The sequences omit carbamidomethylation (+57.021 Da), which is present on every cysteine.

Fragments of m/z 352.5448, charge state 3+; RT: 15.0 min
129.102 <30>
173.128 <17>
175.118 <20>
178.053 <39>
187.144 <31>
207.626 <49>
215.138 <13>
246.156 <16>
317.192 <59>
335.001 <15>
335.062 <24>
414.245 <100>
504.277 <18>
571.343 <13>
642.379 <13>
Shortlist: {"TLKVEAPAAR": 0.70, "TIKVEAPAAR": 0.30}
Leucine and isoleucine cannot be told apart here.
Neutral mass: 1054.613 Da
Annotated peaks (top candidate):
m/z 175.118: y1
m/z 246.156: y2
m/z 317.192: y3
m/z 414.245: y4
m/z 207.626: y4(2+)
m/z 215.138: b2
m/z 571.343: b5
m/z 642.379: b6
m/z 187.144: a2

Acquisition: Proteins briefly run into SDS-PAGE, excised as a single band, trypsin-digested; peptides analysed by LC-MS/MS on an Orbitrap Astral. Sample conditions: material: biological traces on historical clothing; extract: SDS-PAGE single band, trypsin digest. Proteolysis: trypsin. Instrument of acquisition: Orbitrap Astral.